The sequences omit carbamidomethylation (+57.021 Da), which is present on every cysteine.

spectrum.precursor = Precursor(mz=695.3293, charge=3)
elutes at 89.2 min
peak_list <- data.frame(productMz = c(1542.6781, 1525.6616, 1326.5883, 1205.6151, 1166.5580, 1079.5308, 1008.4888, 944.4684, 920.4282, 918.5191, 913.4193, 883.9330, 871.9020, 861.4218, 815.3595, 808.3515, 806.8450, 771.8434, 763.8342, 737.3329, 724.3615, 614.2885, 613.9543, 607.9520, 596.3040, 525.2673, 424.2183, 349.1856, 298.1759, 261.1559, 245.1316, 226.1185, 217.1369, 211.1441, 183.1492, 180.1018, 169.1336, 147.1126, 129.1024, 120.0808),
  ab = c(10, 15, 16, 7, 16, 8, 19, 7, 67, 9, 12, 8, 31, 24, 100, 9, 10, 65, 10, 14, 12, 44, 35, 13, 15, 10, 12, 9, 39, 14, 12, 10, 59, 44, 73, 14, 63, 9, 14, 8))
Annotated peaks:
  147.1126 y1 +K
  261.1559 y2 +N
  424.2183 y3 +Y
  525.2673 y4 +T
  596.3040 y5 +A
  724.3615 y6 +Q
  861.4218 y7 +H
  1008.4888 y8 +F
  1079.5308 y9 +A
  1166.5580 y10 +S
  1326.5883 y11 +C
  737.3329 y12²⁺ +F
  1542.6781 y13 +S(-h2o)
  771.8434 y13²⁺
  815.3595 y14²⁺ +S
  871.9020 y15²⁺ +L
  920.4282 y16²⁺ +P
  613.9543 y16³⁺
  245.1316 b2 +LM
  129.1024 y1-H2O
  1525.6616 y13-NH3
  806.8450 y14-NH3²⁺
  217.1369 a2
  183.1492 int(PL-CO)
  211.1441 int(PL)
  298.1759 int(PLS)
  120.0808 F immonium
  614.2885 y16³⁺+i
Best hit: LMPLSS(-h2o)FCSAFHQATYNK
Assignment confidence: fairly confident, 90%
PTMs: dehydration on S6
Chemical formula: C94H138N24O26S2
Monoisotopic mass: 2082.9656 Da
Mass error: +0.2 ppm
Explained intensity: 82%
Bond coverage: 16 of 17
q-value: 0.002
Taxon: Homo sapiens
Observed mass: 2082.966 Da
Order not shown by the fragments: L1-M2

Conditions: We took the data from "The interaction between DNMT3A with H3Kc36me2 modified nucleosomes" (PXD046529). This one is from Homo sapiens. Recorded for this sample: material: recombinant DNMT3A1 (1-427) in complex with H3Kc36me2 nucleosomes; treatment: EDC/sulfo-NHS cross-linking; extract: gel bands above DNMT3A1 1-427, tryptic digest. Digestion enzyme: trypsin. Instrument | Orbitrap Fusion Lumos.